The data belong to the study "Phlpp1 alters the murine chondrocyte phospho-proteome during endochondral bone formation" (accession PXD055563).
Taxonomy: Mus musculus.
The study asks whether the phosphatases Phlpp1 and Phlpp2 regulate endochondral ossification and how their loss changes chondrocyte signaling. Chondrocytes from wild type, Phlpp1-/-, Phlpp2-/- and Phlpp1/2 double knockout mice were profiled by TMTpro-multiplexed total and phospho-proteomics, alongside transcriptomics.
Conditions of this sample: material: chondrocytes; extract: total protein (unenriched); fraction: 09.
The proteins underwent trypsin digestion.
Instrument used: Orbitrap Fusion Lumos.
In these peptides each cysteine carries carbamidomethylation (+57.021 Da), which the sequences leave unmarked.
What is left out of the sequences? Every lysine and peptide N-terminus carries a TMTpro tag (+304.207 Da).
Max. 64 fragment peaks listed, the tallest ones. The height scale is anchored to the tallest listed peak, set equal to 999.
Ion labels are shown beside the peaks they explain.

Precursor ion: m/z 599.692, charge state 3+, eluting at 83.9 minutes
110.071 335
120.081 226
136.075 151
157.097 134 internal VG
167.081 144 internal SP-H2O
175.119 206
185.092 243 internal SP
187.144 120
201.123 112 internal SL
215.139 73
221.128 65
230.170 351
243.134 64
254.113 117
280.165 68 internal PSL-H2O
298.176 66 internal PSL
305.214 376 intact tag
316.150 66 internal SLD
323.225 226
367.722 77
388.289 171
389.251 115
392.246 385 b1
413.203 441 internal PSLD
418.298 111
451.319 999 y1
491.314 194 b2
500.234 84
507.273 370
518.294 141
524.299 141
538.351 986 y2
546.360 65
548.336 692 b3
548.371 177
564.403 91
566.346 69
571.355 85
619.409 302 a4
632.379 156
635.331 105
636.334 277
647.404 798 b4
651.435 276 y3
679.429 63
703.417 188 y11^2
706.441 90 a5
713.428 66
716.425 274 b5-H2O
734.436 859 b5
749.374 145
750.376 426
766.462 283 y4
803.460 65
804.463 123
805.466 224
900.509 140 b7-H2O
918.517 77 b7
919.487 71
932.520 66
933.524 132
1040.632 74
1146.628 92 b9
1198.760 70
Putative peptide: SVGVSPSLDLSK
Estimated probability: 99%
Other contenders: none
Explained intensity: 59%; Bonds covered: 10 of 11; Protein match: Filamin-A (Flna, Q8BTM8); Residues: 962-973; Taxon: Mus musculus; Precursor neutral mass: 1796.054 Da